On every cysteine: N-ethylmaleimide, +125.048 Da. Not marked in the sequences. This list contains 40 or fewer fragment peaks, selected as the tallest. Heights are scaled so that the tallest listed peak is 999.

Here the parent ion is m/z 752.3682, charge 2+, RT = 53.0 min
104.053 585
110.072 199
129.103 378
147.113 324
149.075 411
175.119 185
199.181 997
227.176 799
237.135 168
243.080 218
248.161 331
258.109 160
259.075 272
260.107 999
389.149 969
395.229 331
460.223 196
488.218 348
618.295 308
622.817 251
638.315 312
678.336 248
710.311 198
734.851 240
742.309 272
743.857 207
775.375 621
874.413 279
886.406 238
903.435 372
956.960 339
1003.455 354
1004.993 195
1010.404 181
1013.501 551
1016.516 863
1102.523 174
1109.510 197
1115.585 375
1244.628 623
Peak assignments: {"104.053": "imm M", "110.072": "imm H", "129.103": "y1-H2O+", "147.113": "y1+", "243.080": "b2-NH3+", "248.161": "y2+", "258.109": "int(QE)", "260.107": "b2+", "389.149": "b3+", "395.229": "y3+", "460.223": "a4+", "488.218": "b4+", "622.817": "y10++", "638.315": "y5+", "678.336": "y11-NH3++", "743.857": "parent-NH3++", "775.375": "y6+", "886.406": "y7-NH3+", "903.435": "y7+", "1016.516": "y8+", "1109.510": "b9+", "1115.585": "y9+", "1244.628": "y10+"}
Candidate: MQEVLQHQDFTK (prob. 99%)
Modifications: none
Molecular formula: C65H102N18O21S
Precursor error: +2.0 ppm
Explained intensity: 61%
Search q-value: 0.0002
From protein: AT21416p (Past1, Q8T8W3)
Residues: 362-373
Protein's organism: Drosophila melanogaster
Measured neutral mass: 1502.722 Da

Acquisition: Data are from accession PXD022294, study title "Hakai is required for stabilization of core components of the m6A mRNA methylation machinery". The sample was prepared from Drosophila melanogaster. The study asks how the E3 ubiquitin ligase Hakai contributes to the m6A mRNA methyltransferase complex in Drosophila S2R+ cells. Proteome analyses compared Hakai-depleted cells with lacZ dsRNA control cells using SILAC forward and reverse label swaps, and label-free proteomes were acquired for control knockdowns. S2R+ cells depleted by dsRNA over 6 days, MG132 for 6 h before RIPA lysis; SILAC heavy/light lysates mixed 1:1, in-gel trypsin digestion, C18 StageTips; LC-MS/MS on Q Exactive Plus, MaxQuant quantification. Conditions of this sample: strain: S2R+; material: cells; silac mix: Hakai knockdown (heavy) vs lacZ control knockdown (light), forward. Enzyme: trypsin. The spectra come from Q Exactive Plus, and fragmentation was by HCD.